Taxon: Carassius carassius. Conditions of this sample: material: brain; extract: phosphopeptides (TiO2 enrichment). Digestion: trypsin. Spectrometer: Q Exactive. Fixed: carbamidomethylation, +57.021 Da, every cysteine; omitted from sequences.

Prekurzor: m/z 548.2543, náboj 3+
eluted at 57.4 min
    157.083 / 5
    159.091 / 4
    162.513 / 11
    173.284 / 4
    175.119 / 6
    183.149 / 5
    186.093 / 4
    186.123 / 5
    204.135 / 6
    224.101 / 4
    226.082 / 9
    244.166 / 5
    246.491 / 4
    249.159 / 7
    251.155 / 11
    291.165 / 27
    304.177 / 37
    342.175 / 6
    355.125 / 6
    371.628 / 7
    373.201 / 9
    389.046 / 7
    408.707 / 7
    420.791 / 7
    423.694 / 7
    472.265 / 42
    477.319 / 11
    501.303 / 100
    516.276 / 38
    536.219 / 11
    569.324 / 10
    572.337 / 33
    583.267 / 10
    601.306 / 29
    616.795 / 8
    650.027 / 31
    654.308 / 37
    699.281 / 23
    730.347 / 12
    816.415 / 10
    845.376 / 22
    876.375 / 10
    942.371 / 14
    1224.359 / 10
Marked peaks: 186.123 (y2-H2O), 204.135 (y2), 251.155 (y5^2+), 291.165 (y3), 304.177 (b2), 373.201 (b3-H3PO4), 472.265 (b4-H3PO4), 501.303 (y5), 572.337 (y6), 601.306 (b5-H3PO4), 699.281 (b5), 730.347 (b6-H3PO4), 942.371 (b7)
Proposed peptide: RFS(ph)VEENEAPLSGK (confidence 0.99)
Modifications: phosphorylation on S3 | Chemical formula: C67H108N19O27P | Theoretical neutral mass: 1641.7400 Da | Intensity explained: 52% | Order not fixed by the main ion series: R1-F2, S3-E5, E6-N7, P10-L11, G13-K14